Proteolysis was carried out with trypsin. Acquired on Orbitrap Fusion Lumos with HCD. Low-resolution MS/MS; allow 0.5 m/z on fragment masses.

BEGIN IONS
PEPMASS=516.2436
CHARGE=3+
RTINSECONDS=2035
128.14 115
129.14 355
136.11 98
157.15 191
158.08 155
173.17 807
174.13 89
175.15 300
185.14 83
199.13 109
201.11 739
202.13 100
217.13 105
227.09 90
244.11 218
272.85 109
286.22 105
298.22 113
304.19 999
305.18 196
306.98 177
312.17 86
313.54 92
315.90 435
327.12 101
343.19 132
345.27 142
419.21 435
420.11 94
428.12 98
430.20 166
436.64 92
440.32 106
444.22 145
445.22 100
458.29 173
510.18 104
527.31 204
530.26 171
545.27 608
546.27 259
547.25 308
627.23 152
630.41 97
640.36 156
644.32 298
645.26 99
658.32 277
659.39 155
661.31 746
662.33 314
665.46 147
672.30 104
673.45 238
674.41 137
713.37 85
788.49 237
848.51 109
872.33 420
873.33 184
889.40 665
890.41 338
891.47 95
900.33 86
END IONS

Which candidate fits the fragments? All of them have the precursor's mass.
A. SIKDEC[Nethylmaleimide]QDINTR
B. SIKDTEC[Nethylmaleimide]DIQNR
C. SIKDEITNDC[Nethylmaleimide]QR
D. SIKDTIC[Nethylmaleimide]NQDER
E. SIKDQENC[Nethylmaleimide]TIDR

D

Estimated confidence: high
Explained peaks: 157.15 = y1-H2O, 173.17 = a2, 175.15 = y1, 201.11 = b2, 286.22 = y2-H2O, 304.19 = y2, 312.17 = b3-NH3, 419.21 = y3, 420.11 = y3 M+1, 444.22 = b4, 527.31 = b5-H2O, 530.26 = y4-NH3, 545.27 = b5, 546.27 = b5 M+1, 547.25 = y4, 640.36 = b6-H2O, 644.32 = y5-NH3, 645.26 = y5-NH3 M+1, 658.32 = b6, 659.39 = b6 M+1, 661.31 = y5, 662.33 = y5 M+1, 889.40 = y6, 890.41 = y6 M+1